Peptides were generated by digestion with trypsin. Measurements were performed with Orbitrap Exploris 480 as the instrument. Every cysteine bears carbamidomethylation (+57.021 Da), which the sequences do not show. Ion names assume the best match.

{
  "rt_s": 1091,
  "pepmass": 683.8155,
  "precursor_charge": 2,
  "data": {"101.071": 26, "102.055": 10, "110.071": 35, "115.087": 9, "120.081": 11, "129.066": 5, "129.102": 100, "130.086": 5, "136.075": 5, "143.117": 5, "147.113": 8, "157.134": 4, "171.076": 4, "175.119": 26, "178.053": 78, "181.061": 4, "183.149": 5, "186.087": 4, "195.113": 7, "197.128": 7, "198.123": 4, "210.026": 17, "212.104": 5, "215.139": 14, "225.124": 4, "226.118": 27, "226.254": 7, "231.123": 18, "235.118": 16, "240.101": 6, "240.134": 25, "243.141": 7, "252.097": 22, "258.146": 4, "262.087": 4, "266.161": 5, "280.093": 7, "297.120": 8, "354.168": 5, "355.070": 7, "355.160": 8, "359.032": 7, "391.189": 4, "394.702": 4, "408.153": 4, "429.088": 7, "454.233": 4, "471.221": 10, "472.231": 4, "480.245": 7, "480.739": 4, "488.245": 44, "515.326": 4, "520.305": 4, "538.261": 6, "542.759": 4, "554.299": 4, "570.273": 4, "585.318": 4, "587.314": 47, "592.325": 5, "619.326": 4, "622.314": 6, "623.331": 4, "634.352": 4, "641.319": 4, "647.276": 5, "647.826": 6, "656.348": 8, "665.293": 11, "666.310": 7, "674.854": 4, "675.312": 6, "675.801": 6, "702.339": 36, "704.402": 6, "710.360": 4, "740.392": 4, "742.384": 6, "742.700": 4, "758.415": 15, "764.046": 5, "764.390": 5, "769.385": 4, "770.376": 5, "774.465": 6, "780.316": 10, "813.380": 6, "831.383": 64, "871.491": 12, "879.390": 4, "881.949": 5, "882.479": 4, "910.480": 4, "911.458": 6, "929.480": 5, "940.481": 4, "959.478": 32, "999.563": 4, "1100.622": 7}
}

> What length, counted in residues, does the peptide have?
It has 11 residues.

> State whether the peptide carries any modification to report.
None to report.

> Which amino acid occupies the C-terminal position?
It is lysine (K).

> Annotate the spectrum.
y1 = 147.113, y5 = 665.293, y6 = 780.316, y7 = 879.390, b2 = 215.139, b4 = 488.245, b5 = 587.314, b6 = 702.339, b7 = 831.383, y1-H2O = 129.102, y1-NH3 = 130.086, y5-H2O = 647.276, b2-H2O = 197.128, b7-H2O = 813.380, precursor-NH3++ = 675.312, imm(E) = 102.055

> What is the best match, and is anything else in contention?
  ITCLVDEEEMK, 90%

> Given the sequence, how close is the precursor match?
The mass error is +0.6 ppm, as the calculated m/z is 683.8151.

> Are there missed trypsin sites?
Zero missed sites.

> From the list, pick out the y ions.
y1, y5, y6 and y7.